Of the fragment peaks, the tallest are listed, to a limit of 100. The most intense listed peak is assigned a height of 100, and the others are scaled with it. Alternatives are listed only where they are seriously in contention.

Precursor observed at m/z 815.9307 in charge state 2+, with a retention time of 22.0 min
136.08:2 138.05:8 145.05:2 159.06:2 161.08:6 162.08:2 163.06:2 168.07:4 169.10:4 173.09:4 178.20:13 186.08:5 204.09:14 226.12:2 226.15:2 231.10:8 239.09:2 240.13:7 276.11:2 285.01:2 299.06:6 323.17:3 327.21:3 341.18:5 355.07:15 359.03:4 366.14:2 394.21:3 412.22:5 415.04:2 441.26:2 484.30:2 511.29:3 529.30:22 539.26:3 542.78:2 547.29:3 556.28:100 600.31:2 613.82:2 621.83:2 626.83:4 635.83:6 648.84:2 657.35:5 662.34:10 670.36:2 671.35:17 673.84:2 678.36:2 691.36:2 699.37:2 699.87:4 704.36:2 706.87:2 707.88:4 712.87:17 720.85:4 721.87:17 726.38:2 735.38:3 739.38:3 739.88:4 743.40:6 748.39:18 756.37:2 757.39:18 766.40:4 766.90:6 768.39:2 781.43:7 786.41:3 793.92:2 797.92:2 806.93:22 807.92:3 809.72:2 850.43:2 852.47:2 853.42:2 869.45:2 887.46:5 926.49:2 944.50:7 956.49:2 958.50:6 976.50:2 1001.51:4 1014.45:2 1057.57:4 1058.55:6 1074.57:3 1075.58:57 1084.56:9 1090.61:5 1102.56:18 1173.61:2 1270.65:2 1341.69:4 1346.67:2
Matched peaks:
y6+ 529.30
y9+ +YGT 850.43
y11+ +PK 1075.58
b3+ +RAV 327.21
b4+ +N 441.26
b5+ +D 556.28
b7+ +PK 781.43
b8+ +Y 944.50
b9+ +G 1001.51
b10+ +T 1102.56
b11++ +P 600.31
b12+ +A 1270.65
b12++ 635.83
b13+ +A 1341.69
b13++ 671.35
b14++ +T 721.87
b15++ +A 757.39
y6-H2O+ 511.29
y11-H2O+ 1057.57
y11-NH3+ 1058.55
b5-NH3+ 539.26
b8-H2O+ 926.49
b10-H2O+ 1084.56
b10-H2O++ 542.78
b12-H2O++ 626.83
b13-H2O++ 662.34
b14-H2O++ 712.87
b15-H2O++ 748.39
a10+ 1074.57
parent-H2O++ 806.93
PA internal 169.10
AT internal 173.09
PK internal 226.15
PAA internal 240.13
DPK internal 341.18
PAATA internal 412.22
PKYGT internal 547.29
Imm-Y 136.08
Suggested sequence: RAVNDPKYGTPAATAV
Probability: 99%
Other possibilities: none in contention
Mods: none | Calculated mass: 1629.8475 Da | Mass error: -0.4 ppm | Bond coverage: 12 of 15 | Organism: Physcomitrium patens

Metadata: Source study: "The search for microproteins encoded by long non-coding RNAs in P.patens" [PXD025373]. This one is from Physcomitrium patens. Sample conditions: material: gametophore; extract: endogenous peptides. Digestion protocol: none (no protease). Instrument = Q Exactive HF; fragmentation = HCD.